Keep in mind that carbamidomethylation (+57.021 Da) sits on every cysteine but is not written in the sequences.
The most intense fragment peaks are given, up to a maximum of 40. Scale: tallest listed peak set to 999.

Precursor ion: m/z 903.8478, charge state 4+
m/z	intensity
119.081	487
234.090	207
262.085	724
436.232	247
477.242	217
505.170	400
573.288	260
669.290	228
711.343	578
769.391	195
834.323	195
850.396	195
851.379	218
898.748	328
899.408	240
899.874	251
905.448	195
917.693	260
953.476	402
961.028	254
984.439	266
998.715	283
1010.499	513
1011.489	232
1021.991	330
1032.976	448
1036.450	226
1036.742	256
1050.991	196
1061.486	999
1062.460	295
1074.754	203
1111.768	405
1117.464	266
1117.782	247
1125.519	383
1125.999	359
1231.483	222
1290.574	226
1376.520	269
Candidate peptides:
  TCQDINECETTNECREDEMCWNYHGGFR with an M+1 precursor [very low, 30%]
  TCQDINECETTN[+0.9840]ECREDEMCWNYHGGFR [very low, 25%]
  TCQDINECETTNECREDEMCWN[+0.9840]YHGGFR [very low, 15%]
  TCQDIN[+0.9840]ECETTNECREDEMCWNYHGGFR [very low, 15%]
  none of these [very low, 15%]
Precursor neutral mass: 3611.362 Da (M+1 peak)
Annotation (top candidate): a2 at 234.09, b2 at 262.09, y4 at 436.23, b4 at 505.17, y5 at 573.29, y7 at 850.40, y21³⁺ at 917.69, y23³⁺ at 998.72, y25³⁺ at 1074.75, y19²⁺ at 1231.48

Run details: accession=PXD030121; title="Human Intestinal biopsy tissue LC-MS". Source organism: Homo sapiens. The sample: material: colon biopsy tissue; clinical group: severe ulcerative colitis; treatment: none (no infliximab history). For digestion, trypsin was used. Acquisition: HCD on Orbitrap Exploris 480.